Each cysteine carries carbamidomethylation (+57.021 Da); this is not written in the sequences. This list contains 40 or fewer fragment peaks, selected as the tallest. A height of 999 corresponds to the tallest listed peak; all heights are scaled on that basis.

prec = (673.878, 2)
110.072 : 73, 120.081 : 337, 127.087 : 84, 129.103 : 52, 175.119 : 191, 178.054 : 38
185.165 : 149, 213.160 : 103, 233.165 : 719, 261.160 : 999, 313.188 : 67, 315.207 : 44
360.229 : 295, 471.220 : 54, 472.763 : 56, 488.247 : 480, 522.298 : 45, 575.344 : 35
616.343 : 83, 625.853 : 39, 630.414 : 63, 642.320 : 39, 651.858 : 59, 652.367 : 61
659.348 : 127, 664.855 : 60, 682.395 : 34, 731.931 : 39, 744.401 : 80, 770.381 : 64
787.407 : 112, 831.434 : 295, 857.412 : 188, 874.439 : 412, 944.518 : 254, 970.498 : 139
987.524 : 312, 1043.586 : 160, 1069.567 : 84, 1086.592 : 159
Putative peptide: FLVLSQK(+43.01)PSER [90%]
PTMs: carbamylation on K7
Formula: C60H99N17O18
Share of listed intensity explained: 77%
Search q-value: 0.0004
Source protein: Bifunctional chorismate mutase/prephenate dehydratase (pheA, A0A0S4KV36)
Location: 296-306
Precursor neutral mass: 1345.741 Da
Ions assigned:
  120.081 imm(F)
  175.119 y1
  185.165 int LV-CO
  213.160 int LV
  233.165 a2
  261.160 b2
  360.229 b3
  471.220 y4-NH3
  488.247 y4
  522.298 b9 2+
  642.320 y5-NH3
  659.348 y5
  770.381 y6-NH3
  787.407 y6
  857.412 y7-NH3
  874.439 y7
  970.498 y8-NH3
  987.524 y8
  1043.586 b9
  1069.567 y9-NH3
  1086.592 y9

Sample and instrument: The sample material stems from Candidatus Nitrospira inopinata. Proteolytic enzyme: trypsin. For these measurements the instrument was Q Exactive HF and fragmentation was done by HCD.